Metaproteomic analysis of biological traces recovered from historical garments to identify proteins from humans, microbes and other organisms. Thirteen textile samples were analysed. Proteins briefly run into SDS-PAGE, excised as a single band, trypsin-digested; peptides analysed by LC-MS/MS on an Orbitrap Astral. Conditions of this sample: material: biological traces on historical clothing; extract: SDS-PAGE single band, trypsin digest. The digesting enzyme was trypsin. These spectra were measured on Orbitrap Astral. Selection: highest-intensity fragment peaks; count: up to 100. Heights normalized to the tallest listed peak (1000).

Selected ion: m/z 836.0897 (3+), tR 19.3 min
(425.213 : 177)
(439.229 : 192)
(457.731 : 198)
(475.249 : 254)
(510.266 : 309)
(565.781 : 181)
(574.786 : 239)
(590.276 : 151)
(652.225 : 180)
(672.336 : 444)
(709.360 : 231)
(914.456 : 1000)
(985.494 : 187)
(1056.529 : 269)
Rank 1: AAAPQAQAPAAAASTTAAAPGAVDEAAGK (confidence 90%)
Monoisotopic mass: 2505.2459 Da | Intensity explained: 74% | Backbone bonds with an ion: 8 of 28 | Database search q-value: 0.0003 | Observed mass: 2505.247 Da | Residues whose order the peaks leave open: A1-Q5, Q7-A8, P9-A17, P20-V23, E25-K29
Explained peaks:
mz,ion
914.456,y10
510.266,b6
1056.529,y12
475.249,y5
709.360,b8
457.731,y10^2
439.229,b5
985.494,y11
425.213,internal PQAQ
590.276,y6